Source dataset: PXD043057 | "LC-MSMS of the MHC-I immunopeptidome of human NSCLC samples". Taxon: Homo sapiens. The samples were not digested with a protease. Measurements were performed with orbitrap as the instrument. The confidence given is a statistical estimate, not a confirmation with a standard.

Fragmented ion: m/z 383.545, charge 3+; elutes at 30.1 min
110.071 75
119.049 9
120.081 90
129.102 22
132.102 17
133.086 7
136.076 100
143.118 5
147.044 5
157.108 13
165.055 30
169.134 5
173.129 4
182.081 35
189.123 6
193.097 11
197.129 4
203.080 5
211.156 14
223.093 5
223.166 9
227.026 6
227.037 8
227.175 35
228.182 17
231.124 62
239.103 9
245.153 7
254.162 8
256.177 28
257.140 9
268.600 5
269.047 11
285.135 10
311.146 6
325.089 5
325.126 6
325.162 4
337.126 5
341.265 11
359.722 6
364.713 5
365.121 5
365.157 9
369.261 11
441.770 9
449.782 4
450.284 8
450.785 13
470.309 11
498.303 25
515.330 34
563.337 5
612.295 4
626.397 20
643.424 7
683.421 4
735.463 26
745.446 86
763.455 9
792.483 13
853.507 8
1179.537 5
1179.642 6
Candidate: RVLEKHFGY (high, 99%)
PTMs: none
Matched intensity: 54%
Bonds covered: 7 of 8
Organism: Homo sapiens
Neutral mass: 1147.613 Da
Stretches of unproven order: R1-V2
Explained peaks: Imm-H at 110.07 | b2-NH3++ at 120.08 | Imm-Y at 136.08 | y1 at 182.08 | a2 at 228.18 | y2 at 239.10 | b2 at 256.18 | HF-CO internal at 257.14 | HF internal at 285.14 | a3 at 341.27 | b3 at 369.26 | a4 at 470.31 | b4 at 498.30 | b5 at 626.40 | a6 at 735.46 | b6-H2O at 745.45 | b6 at 763.46